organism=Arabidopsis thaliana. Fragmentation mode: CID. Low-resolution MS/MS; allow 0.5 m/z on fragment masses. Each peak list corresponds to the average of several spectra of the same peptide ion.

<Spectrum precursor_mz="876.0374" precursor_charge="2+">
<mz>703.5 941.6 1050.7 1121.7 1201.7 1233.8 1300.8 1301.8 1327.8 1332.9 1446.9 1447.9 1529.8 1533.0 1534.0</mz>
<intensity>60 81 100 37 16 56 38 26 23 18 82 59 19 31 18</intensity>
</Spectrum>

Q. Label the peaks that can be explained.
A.
m/z 941.6: b7
m/z 1233.8: y9
m/z 1300.8: b10
m/z 1301.8: b10 iso1
m/z 1332.9: y10
m/z 1201.7: b9

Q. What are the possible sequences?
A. [iTRAQ8plex]-NVLAPAAPYVK[iTRAQ8plex]
Certainty: near certain